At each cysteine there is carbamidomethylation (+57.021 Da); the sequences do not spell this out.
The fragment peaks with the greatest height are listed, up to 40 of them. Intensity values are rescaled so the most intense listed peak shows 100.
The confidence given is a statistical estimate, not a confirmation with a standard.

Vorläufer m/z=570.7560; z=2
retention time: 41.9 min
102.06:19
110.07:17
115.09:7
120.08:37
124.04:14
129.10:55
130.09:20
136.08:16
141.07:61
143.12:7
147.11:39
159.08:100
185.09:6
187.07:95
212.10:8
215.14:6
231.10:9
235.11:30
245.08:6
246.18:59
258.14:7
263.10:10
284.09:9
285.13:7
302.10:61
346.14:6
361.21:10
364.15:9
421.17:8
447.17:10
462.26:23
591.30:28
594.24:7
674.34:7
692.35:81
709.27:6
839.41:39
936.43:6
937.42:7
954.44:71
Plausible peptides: {"GEN[Deamidated]FTETDVK": "99%"}
Mods: deamidation on N3
Protein match: Major prion protein (PRNP, P04156)
Protein positions: 195-204
Organism: Homo sapiens
Order not fixed by the main ion series: G1-E2
Marked peaks:
147.11  y1
246.18  y2
361.21  y3
462.26  y4
591.30  y5
692.35  y6
839.41  y7
954.44  y8
187.07  b2
302.10  b3
129.10  y1-H2O
130.09  y1-NH3
674.34  y6-H2O
936.43  y8-H2O
937.42  y8-NH3
284.09  b3-H2O
159.08  a2
231.10  TE internal
235.11  N[Deamidated]F-CO internal
245.08  EN[Deamidated] internal
263.10  N[Deamidated]F internal
346.14  N[Deamidated]FT-H2O internal
364.15  N[Deamidated]FT internal
447.17  TETD internal
102.06  immonium E
120.08  immonium F

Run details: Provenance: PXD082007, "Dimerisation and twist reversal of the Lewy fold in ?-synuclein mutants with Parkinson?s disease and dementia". Sampled organism(s): Homo sapiens. Experimental condition: material: brain; extract: sarkosyl-insoluble fraction; clinical group: Parkinson's disease; method: label-free LC-MS/MS, Q Exactive Plus. Proteins were subjected to digestion with trypsin. Method used for fragmentation: HCD.